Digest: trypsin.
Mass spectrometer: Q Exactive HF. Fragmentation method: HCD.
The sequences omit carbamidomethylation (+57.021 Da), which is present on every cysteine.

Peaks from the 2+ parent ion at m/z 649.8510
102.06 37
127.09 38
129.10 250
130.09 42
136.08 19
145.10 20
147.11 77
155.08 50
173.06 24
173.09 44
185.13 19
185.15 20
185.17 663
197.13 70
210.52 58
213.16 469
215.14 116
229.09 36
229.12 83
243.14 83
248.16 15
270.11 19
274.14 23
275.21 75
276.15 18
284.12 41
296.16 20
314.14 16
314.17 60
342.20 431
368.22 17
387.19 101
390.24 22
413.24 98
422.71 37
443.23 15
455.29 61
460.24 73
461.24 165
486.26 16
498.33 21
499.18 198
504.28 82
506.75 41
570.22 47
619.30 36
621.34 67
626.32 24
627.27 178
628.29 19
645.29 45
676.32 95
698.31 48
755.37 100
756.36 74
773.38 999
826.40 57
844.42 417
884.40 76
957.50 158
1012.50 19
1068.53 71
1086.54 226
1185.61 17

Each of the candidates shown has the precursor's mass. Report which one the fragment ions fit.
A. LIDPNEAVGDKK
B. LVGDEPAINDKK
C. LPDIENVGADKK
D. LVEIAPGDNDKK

D; LVEIAPGDNDKK. Matching b and y ions: 6 for A, 7 for B, 4 for C and 16 for D.

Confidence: 99%
Matched peaks: 147.11 [y1], 275.21 [y2], 390.24 [y3], 504.28 [y4], 619.30 [y5], 676.32 [y6], 773.38 [y7], 387.19 [y7^2], 844.42 [y8], 422.71 [y8^2], 957.50 [y9], 1086.54 [y10], 1185.61 [y11], 213.16 [b2], 342.20 [b3], 455.29 [b4], 129.10 [y1-18], 130.09 [y1-17], 486.26 [y4-18], 755.37 [y7-18], 756.36 [y7-17], 826.40 [y8-18], 1068.53 [y10-18], 185.17 [a2], 127.09 [internal-PG-28], 155.08 [internal-PG], 173.06 [internal-GD], 185.13 [internal-IA], 215.14 [internal-EI-28], 229.12 [internal-VE], 243.14 [internal-EI], 270.11 [internal-PGD], 296.16 [internal-EIA-18], 314.17 [internal-EIA], 413.24 [internal-VEIA], 499.18 [internal-PGDND], 627.27 [internal-PGDNDK], 102.06 [immonium E]